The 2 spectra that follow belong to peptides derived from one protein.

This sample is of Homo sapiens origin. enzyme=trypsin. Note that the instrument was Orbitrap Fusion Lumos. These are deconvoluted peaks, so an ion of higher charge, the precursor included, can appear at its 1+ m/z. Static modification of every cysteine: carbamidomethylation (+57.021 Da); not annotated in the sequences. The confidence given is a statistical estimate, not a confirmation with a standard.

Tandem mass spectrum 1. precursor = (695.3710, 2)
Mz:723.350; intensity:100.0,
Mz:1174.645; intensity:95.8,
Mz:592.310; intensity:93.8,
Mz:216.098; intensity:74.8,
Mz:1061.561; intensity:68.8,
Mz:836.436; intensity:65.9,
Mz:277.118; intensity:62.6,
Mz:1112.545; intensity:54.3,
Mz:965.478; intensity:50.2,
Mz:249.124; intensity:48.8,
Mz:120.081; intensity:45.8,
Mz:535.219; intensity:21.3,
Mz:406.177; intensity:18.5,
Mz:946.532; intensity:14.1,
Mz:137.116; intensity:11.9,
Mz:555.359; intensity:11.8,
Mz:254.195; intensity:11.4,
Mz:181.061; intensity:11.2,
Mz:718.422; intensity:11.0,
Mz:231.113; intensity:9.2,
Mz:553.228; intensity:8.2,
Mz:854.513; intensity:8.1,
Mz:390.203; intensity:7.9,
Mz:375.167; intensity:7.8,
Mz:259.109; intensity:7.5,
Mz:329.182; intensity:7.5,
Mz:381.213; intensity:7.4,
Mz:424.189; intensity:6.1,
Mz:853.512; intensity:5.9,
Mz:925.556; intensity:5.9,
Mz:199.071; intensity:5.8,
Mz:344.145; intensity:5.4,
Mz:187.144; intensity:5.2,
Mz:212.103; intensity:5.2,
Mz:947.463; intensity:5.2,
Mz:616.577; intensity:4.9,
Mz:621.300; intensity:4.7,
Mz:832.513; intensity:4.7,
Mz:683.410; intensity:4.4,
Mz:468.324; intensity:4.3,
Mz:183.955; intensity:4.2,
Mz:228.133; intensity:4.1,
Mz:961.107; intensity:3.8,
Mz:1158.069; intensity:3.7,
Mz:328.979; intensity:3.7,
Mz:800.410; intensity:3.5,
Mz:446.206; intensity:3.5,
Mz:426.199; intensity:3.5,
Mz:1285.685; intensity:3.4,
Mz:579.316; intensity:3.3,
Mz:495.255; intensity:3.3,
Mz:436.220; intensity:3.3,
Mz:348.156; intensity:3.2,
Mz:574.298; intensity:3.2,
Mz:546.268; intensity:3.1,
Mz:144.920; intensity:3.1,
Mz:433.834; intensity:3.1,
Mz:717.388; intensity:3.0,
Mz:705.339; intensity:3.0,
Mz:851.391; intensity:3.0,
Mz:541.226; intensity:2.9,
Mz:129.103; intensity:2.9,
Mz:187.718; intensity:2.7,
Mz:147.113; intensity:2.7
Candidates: {"SQIDDLYSTIK[+8.0142]V": "99%"}
Fragment ions:
| m/z | ion |
|---|---|
| 199.071 | b2-NH3 |
| 216.098 | b2 |
| 254.195 | y2 |
| 329.182 | b3 |
| 344.145 | internal-IDD |
| 426.199 | b4-H2O |
| 468.324 | y4 |
| 541.226 | b5-H2O |
| 555.359 | y5 |
| 579.316 | y10-NH3²⁺ |
| 718.422 | y6 |
| 946.532 | y8 |
| 1061.561 | y9 |
| 1174.645 | y10 |
| 1285.685 | y11-NH3 |

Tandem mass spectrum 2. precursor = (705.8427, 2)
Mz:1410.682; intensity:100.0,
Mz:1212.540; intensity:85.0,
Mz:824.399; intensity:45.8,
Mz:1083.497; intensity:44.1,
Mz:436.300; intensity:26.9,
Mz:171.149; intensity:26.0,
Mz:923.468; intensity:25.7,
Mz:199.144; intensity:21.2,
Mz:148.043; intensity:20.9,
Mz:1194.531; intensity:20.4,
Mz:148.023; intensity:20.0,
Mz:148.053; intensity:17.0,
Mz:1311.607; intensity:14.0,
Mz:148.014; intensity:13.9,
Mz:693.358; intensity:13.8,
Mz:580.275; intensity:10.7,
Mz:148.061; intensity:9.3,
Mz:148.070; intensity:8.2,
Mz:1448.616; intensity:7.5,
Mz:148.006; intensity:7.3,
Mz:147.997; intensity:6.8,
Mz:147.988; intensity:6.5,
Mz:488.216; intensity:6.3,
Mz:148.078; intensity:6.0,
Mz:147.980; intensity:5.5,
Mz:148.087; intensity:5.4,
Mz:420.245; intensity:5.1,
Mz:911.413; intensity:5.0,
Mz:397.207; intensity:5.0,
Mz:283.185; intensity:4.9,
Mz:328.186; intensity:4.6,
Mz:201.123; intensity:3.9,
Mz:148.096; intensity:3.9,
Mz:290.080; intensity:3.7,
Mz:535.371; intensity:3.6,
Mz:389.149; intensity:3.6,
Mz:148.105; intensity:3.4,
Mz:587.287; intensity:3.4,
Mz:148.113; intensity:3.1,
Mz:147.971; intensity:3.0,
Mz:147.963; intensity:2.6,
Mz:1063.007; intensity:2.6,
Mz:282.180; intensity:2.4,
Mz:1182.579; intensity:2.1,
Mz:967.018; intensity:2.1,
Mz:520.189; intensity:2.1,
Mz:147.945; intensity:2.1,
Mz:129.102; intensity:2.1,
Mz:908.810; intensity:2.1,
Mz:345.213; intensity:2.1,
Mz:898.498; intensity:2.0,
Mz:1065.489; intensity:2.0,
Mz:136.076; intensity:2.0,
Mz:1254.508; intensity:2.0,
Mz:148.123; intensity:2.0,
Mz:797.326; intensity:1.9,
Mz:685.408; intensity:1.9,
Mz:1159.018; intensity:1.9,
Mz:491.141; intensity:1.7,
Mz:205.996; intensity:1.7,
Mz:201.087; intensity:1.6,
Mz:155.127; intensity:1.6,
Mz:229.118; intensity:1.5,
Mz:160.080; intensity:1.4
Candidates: {"VVECVMLCHGAK[+8.0142]": "99%"}
Fragment ions:
| m/z | ion |
|---|---|
| 155.127 | y1 |
| 171.149 | a2 |
| 199.144 | b2 |
| 201.123 | internal-VE-CO |
| 229.118 | internal-VE |
| 283.185 | y3 |
| 290.080 | internal-EC |
| 328.186 | b3 |
| 389.149 | internal-VEC |
| 420.245 | y4 |
| 488.216 | b4 |
| 520.189 | internal-ECVM |
| 580.275 | y5 |
| 587.287 | b5 |
| 693.358 | y6 |
| 824.399 | y7 |
| 923.468 | y8 |
| 1083.497 | y9 |
| 1194.531 | y10-H2O |
| 1212.540 | y10 |
| 1311.607 | y11 |
| 1410.682 | prec |

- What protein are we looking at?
  Long-chain-fatty-acid--CoA ligase 1 (ACSL1, P33121).

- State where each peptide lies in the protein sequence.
  VVECVMLCHGAK (329-340), SQIDDLYSTIKV (687-698).

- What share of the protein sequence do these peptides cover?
  3% of the protein: 24 of 698 residues.